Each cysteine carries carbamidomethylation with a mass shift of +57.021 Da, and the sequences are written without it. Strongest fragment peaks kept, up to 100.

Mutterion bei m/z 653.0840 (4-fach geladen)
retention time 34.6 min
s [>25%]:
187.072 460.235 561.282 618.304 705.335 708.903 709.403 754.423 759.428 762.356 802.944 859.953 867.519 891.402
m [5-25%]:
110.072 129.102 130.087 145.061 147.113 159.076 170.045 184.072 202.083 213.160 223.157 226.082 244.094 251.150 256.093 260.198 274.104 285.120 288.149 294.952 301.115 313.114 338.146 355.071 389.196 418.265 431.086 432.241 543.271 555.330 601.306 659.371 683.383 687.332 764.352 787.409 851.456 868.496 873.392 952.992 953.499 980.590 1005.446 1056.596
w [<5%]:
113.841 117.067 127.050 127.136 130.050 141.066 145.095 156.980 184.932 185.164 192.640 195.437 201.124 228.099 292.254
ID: RMTATGSGENSTVAEHLIAQHSAIK
Confidence: 99%
PTMs: none | Molecular formula: C108H181N35O38S | Precursor mass error: +1.6 ppm | Measured neutral mass: 2608.307 Da | Order not shown by the fragments: R1-M2, A14-H16, S22-A23
Ion assignments:
147.113: y1 +K
260.198: y2 +I
418.265: y4 +SA
555.330: y5 +H
683.383: y6 +Q
754.423: y7 +A
980.590: y9 +LI
659.371: y12²⁺ +AEH
708.903: y13²⁺ +V
759.428: y14²⁺ +T
802.944: y15²⁺ +S
952.992: y18²⁺ +GEN
288.149: b2 +RM
389.196: b3 +T
460.235: b4 +A
561.282: b5 +T
618.304: b6 +G
705.335: b7 +S
762.356: b8 +G
891.402: b9 +E
1005.446: b10 +N
129.102: y1-H2O
130.087: y1-NH3
201.124: y4-NH3²⁺
851.456: y16-NH3²⁺
543.271: b5-H2O
687.332: b7-H2O
873.392: b9-H2O
432.241: a4
117.067: internal-GS-CO
127.050: internal-GS-H2O
141.066: internal-TG-H2O
145.061: internal-GS
159.076: internal-TG
184.072: internal-NS-H2O
187.072: internal-GE
202.083: internal-NS
223.157: internal-HL-CO
226.082: internal-EN-H2O
244.094: internal-EN
251.150: internal-HL
256.093: internal-SGE-H2O
274.104: internal-SGE
301.115: internal-GEN
338.146: internal-AEH
110.072: imm. H
709.403: y13²⁺ M+1
953.499: y18²⁺ M+1

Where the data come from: The sample derives from Homo sapiens. Fragmentation by HCD.